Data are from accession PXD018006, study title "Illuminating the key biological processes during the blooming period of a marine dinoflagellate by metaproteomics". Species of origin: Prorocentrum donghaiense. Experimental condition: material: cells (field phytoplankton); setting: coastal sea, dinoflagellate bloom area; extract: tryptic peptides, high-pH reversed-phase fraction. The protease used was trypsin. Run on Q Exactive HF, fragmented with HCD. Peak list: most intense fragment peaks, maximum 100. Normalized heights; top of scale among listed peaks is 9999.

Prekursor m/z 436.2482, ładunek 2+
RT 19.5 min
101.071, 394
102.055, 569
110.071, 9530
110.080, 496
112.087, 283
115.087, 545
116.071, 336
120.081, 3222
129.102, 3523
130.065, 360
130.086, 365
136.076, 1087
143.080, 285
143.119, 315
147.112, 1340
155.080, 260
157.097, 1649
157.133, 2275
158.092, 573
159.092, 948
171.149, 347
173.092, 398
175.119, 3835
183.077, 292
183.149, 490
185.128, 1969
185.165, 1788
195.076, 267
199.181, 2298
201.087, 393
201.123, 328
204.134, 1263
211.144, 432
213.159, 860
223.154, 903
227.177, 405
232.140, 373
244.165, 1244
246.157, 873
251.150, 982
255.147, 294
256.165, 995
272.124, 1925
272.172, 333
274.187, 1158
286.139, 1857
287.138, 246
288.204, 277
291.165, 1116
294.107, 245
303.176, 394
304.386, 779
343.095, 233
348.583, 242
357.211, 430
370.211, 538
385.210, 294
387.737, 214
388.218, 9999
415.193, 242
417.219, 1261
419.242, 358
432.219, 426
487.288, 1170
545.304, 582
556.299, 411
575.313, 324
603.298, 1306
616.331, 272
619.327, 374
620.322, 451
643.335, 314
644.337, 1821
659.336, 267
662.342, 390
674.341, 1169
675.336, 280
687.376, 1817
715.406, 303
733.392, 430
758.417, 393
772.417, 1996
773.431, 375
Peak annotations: 147.112: y(1) +K, 204.134: y(2) +G, 291.165: y(3) +S, 388.218: y(4) +P, 487.288: y(5) +V, 715.406: y(7) +DL, 772.417: y(8) +G, 157.097: b(2) +VG, 272.124: b(3) +D, 385.210: b(4) +L, 130.086: y(1)-NH3, 370.211: y(4)-H2O, 129.102: a(2), 357.211: a(4), 286.139: internal-GDL
Best hit: VGDLVPSGK (confidence 99%)
Formula: C38H66N10O13
Theoretical neutral mass: 870.4811 Da
Precursor error: +0.9 ppm
Share of listed intensity explained: 32%
Bond coverage: 8 of 8
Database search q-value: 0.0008
Observed mass: 870.482 Da
Stretches of unproven order: none